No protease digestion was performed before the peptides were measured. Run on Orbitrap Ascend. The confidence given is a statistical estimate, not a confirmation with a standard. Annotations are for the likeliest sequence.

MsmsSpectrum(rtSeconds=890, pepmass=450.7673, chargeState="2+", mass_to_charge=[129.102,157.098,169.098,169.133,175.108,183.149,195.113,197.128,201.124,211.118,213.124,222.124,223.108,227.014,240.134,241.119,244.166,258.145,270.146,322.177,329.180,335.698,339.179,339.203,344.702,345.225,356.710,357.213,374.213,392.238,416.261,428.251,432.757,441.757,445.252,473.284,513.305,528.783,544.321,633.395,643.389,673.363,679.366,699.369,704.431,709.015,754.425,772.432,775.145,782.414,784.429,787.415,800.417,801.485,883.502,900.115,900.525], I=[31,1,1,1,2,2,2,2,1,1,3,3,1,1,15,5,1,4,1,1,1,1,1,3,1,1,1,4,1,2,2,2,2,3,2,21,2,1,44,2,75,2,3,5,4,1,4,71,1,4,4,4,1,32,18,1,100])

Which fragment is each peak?
345.23 -> y3; 416.26 -> y4; 473.28 -> y5; 544.32 -> y6; 643.39 -> y7; 772.43 -> y8; 258.15 -> b2; 357.21 -> b3; 428.25 -> b4; 356.71 -> b7^2+; 754.43 -> y8-18; 240.13 -> b2-18; 241.12 -> b2-17; 339.20 -> b3-18; 270.15 -> b6-17^2+; 441.76 -> p-18^2+; 900.53 -> p

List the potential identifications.
KEVAGARAV
Confidence: highly likely, 95%
Competing matches: none close

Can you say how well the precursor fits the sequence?
Calculation gives m/z 450.7667, hence an error of +1.3 ppm.